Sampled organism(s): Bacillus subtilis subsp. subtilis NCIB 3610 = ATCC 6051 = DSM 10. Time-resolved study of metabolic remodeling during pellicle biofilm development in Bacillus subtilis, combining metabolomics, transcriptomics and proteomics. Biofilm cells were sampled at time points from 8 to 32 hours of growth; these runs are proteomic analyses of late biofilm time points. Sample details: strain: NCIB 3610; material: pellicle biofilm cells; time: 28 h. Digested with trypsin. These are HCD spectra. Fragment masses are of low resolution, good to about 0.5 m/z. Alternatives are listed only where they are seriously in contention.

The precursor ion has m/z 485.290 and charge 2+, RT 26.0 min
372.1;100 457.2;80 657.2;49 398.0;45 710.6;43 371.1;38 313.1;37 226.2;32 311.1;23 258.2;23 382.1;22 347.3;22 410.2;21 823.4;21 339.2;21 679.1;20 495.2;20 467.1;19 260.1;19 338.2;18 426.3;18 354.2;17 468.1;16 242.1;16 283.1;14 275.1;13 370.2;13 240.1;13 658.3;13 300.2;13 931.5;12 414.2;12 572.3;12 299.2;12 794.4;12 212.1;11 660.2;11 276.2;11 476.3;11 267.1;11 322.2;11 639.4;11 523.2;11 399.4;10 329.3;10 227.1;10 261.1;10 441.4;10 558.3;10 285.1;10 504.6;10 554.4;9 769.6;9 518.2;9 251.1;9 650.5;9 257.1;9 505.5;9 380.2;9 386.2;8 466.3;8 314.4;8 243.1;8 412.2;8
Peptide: KAVVPSGAIQ [98%]
Modified residues: none | Molecular formula: C43H76N12O13 | Monoisotopic mass: 968.5655 Da | Intensity explained: 23% | Cleavages seen: 6 of 9 | Order not fixed by the main ion series: K1-V3, S6-G7
What each peak is:
- 398.0: b4
- 371.1: y4-NH3
- 313.1: y3-H2O
- 823.4: b9
- 495.2: b5
- 260.1: y2
- 242.1: y2-H2O
- 370.2: a4 or y4-H2O
- 572.3: y6
- 299.2: b3
- 476.3: precursor-H2O^2
- 639.4: b7
- 380.2: b4-H2O